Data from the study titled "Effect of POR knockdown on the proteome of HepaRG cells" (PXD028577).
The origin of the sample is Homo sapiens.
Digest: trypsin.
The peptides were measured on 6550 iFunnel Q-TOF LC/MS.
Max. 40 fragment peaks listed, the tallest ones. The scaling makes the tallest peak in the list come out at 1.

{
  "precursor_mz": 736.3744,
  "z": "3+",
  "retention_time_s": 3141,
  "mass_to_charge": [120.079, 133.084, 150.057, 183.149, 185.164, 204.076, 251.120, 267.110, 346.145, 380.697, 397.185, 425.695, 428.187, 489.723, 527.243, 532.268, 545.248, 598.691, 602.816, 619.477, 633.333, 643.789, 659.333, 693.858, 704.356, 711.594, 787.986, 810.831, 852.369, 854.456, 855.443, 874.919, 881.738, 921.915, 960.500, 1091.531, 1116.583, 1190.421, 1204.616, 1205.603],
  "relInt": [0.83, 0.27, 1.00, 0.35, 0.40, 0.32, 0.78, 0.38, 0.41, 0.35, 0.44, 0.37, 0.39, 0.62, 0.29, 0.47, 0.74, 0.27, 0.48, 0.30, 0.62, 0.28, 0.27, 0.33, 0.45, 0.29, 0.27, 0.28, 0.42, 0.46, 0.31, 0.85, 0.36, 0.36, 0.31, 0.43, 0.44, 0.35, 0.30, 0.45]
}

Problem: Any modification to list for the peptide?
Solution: Yep: carbamidomethylation on C7.

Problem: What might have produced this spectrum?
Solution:
#1 HEPIGVC[+57.0215]GQIIPWNFPLVM | 99%

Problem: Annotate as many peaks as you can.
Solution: 120.079 [imm. F], 150.057 [y1], 267.110 [b2], 346.145 [b3-H2O], 397.185 [b7^2], 425.695 [b8^2], 489.723 [b9^2], 545.248 [PWNF internal], 602.816 [b11^2], 633.333 [b6], 874.919 [b15^2], 1091.531 [b10], 1116.583 [y9], 1204.616 [b11]

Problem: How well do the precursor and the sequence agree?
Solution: Taking 736.3762 as the calculated m/z, the error equals -2.4 ppm.

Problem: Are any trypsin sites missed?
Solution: No site was missed.